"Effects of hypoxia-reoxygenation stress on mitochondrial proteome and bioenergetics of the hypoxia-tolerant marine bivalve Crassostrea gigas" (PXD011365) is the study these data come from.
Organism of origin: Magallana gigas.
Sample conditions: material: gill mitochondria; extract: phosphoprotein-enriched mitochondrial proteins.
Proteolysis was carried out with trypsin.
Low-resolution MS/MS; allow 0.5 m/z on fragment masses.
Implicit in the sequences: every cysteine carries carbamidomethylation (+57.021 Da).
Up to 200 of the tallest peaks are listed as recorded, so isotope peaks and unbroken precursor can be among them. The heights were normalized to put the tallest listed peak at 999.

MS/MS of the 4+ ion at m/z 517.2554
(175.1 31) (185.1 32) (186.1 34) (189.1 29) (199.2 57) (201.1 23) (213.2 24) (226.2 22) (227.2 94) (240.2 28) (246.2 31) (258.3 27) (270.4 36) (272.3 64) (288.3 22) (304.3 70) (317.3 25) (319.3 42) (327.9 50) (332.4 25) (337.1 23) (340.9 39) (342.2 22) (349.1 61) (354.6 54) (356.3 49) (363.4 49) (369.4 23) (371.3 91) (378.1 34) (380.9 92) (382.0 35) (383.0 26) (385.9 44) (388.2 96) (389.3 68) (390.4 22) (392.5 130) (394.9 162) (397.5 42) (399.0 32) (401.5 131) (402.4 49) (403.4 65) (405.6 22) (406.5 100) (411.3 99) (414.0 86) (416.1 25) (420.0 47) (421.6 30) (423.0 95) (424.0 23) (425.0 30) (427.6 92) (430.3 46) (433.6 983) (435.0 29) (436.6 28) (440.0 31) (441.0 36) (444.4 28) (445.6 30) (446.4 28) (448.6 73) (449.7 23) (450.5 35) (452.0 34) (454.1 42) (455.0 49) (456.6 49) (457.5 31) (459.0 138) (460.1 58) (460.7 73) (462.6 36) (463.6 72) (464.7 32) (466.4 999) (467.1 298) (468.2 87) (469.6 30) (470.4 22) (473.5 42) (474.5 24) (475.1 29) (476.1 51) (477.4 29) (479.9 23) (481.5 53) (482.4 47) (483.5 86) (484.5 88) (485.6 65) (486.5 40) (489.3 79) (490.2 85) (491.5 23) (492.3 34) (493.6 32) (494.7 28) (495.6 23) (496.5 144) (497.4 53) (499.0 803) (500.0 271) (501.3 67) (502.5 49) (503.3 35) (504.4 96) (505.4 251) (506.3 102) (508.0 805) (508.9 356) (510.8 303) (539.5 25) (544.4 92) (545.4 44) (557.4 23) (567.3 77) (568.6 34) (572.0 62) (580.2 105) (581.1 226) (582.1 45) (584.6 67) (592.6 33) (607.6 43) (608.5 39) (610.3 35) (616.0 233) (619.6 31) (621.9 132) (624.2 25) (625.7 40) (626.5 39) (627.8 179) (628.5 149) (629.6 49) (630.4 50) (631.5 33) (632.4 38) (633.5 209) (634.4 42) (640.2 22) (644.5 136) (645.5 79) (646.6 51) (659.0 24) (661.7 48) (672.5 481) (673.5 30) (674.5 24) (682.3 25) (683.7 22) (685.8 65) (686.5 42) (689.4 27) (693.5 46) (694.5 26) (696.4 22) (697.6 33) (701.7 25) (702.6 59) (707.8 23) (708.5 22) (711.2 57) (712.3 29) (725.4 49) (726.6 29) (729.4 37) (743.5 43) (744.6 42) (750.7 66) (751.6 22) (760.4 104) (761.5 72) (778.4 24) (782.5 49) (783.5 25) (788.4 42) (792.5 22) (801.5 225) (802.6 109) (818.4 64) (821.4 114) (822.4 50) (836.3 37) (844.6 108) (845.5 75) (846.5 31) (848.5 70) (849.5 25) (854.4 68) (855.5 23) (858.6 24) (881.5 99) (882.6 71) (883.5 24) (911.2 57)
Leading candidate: GKEDHEDLDPEEKNIAVK
Certainty: 99%
Formula: C87H140N24O34
Calculated monoisotopic mass: 2064.9964 Da
Bonds covered: 7 of 17
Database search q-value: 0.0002
Order taken from the database: G1-K2, E3-H5, E6-D7, L8-E11, N14-A16, V17-K18
What each peak is: 246.2 -> y2, 544.4 -> y5, 672.5 -> y6, 801.5 -> y7, 401.5 -> y7(2+), 186.1 -> b2, 567.3 -> b5, 406.5 -> b7(2+), 633.5 -> b11(2+), 545.4 -> y5 13C, 673.5 -> y6 13C, 802.6 -> y7 13C